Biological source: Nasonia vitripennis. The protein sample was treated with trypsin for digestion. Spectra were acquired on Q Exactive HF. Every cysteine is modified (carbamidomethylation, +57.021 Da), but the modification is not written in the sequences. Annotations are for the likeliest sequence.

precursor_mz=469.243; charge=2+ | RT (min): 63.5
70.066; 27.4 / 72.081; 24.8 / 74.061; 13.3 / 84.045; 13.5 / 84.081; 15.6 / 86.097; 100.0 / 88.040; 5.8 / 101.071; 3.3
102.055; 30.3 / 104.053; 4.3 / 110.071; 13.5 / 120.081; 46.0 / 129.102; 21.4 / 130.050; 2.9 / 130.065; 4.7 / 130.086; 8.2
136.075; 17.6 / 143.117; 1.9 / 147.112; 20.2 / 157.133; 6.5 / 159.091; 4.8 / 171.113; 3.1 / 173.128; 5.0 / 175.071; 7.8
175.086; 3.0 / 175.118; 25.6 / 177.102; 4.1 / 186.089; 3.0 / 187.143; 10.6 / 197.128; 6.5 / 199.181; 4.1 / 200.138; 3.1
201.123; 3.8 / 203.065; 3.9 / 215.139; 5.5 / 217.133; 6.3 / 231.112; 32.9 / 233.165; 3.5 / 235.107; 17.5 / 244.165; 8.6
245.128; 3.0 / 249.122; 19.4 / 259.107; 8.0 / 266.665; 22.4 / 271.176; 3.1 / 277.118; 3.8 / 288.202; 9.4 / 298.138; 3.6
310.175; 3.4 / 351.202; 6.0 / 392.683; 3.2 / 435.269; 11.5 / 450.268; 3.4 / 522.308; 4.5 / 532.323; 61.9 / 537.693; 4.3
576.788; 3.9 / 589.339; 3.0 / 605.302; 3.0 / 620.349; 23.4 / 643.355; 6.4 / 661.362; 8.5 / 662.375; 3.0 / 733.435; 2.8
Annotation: 70.066 = P immonium; 84.045 = E-H2O immonium; 86.097 = L/I immonium; 102.055 = a1; 120.081 = F immonium; 175.118 = y1; 217.133 = int(PF-CO); 245.128 = int(PF); 249.122 = a2; 259.107 = b2-H2O; 266.665 = y4^2; 271.176 = y2-NH3; 277.118 = b2; 288.202 = y2; 435.269 = y3; 532.323 = y4; 643.355 = y5-H2O; 661.362 = y5
Putative peptide: EFEPFLR (prob. 99%)
Mods: none | Theoretical neutral mass: 936.4705 Da | Matched intensity: 53% | Bond coverage: 5 of 6 | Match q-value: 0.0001 | Source protein: Leukotriene A(4) hydrolase (A0A7M7G9D0) | Residues: 443-449 | Neutral mass: 936.471 Da | Residues whose order the peaks leave open: E1-F2